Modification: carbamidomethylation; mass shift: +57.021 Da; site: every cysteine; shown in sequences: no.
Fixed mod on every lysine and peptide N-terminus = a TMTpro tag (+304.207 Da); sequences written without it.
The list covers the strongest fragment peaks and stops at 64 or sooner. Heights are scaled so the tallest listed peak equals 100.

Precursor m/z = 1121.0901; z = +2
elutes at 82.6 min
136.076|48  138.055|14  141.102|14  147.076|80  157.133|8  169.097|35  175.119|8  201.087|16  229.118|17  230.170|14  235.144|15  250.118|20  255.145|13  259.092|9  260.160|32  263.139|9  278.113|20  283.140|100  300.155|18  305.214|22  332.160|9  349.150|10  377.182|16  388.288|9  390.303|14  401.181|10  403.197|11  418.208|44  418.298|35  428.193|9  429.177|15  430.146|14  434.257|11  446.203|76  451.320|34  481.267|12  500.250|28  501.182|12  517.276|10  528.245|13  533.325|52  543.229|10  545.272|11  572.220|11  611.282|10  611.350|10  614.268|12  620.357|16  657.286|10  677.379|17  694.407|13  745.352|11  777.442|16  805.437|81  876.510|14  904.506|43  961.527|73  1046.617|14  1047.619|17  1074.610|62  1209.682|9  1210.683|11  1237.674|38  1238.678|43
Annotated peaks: [(283.140, "int(PAN)"), (805.437, "b5"), (147.076, "y1"), (446.203, "int(YPAN)"), (961.527, "b7"), (1074.610, "b8"), (533.325, "b2"), (136.076, "immonium Y"), (904.506, "b6"), (1238.678, "b9 iso1"), (1237.674, "b9"), (418.298, "b1"), (260.160, "y2"), (305.214, "cleaved tag"), (300.155, "int(VEA)"), (677.379, "b4"), (1047.619, "a8 iso1"), (377.182, "int(NYV)"), (620.357, "b3"), (777.442, "a5"), (876.510, "a6"), (1046.617, "a8"), (390.303, "a1"), (545.272, "int(PANYV)"), (1210.683, "a9 iso1"), (349.150, "int(ANY)"), (332.160, "int(YPA)"), (1209.682, "a9")]
Top hit: LDSGQVGLYPANYVEAIQ (prob. 99%)
Mods: only the fixed ones; Formula: C95[13C]7H158N22[15N]2O32; Calculated mass: 2240.1650 Da; Precursor mass error: +0.3 ppm; Share of listed intensity explained: 65%; Bonds covered: 11 of 17; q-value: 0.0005; Protein match: Protein kinase C and casein kinase substrate in neurons 2 protein (Pacsin2, Q9QY17); Order not shown by the fragments: P10-A16

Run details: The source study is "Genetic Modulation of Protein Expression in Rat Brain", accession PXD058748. The sample under study is from Rattus norvegicus. Sample details: material: whole brain. The digesting enzyme was trypsin. The instrument in this experiment was Orbitrap Fusion; ions were fragmented by HCD.